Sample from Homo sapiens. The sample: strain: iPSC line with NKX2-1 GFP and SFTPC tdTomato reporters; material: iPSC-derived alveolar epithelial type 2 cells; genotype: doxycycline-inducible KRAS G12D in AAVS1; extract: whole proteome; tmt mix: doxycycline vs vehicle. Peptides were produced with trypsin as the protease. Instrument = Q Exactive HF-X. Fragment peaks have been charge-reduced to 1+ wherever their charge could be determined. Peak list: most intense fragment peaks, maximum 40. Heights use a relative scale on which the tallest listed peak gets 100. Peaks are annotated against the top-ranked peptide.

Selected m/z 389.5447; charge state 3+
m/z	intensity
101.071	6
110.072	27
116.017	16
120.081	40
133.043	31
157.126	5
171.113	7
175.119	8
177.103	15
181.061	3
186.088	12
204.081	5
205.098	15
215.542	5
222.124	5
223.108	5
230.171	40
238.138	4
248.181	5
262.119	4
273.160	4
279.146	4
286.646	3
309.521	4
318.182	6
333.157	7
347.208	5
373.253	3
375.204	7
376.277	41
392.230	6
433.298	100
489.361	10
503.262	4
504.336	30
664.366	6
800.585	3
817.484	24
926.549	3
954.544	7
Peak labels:
101.071	imm(Q)
120.081	imm(F)
133.043	imm(C(cam))
171.113	b2
177.103	internal GF-CO
186.088	internal GQ
205.098	internal GF
230.171	intact tag
262.119	internal GFG
318.182	b3
333.157	internal FGQ
347.208	a4
375.204	b4
376.277	y1
433.298	y2
503.262	b5
504.336	y3
664.366	y4
Potential peptides: {"IGFGQC[+57.0215]AGK[+229.1629]": 0.99}
Formula: C48[13C]4H84N13[15N]O14S
Calculated monoisotopic mass: 1165.6117 Da
Mass error: +0.5 ppm
Backbone bonds with an ion: 7 of 8
Species: Homo sapiens
Stretches of unproven order: I1-G2